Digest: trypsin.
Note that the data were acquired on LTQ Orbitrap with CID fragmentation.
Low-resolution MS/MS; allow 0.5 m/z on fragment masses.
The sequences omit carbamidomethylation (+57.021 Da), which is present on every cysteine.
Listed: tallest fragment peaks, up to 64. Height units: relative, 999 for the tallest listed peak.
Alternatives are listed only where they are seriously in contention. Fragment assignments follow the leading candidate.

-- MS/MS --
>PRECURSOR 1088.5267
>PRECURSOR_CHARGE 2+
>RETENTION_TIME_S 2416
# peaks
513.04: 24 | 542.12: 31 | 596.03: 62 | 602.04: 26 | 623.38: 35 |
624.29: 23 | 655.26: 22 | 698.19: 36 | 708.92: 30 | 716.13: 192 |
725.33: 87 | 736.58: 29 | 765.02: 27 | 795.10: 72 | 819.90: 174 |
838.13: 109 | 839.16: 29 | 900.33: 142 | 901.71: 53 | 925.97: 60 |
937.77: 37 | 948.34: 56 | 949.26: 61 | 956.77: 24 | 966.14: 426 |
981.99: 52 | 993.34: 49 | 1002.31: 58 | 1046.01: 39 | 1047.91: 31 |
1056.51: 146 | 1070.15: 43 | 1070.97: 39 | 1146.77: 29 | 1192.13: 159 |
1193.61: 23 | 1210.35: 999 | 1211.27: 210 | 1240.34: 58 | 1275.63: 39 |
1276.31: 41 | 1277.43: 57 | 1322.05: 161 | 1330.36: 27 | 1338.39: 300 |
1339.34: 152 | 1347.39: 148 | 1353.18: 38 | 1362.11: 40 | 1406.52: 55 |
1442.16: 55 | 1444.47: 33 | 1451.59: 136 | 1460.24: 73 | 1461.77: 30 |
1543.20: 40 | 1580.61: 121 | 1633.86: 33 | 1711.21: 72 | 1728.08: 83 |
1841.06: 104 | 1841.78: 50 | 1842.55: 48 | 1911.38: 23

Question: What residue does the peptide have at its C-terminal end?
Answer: K, lysine.

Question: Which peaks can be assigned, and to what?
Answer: 716.13 y_6+ | 900.33 y_8+ | 1210.35 y_11+ | 1338.39 y_12+ | 1451.59 y_13+ | 1580.61 y_14+ | 937.77 y_16++ | 1002.31 y_17++ | 596.03 b_5+ | 725.33 b_6+ | 838.13 b_7+ | 966.14 b_8+ | 1276.31 b_11+ | 1347.39 b_12+ | 1841.78 b_16+ | 698.19 y_6-H2O+ | 948.34 b_8-H2O+ | 949.26 b_8-NH3+ | 1330.36 b_12-NH3+ | 839.16 b_7+ isotope | 1211.27 y_11+ isotope | 1339.34 y_12+ isotope

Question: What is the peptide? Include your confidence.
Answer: TAEM(+15.99)FEIQPNVALM(+15.99)SFSTK [0.99]

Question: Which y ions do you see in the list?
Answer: y6, y8, y11, y12, y13, y14, y16 and y17.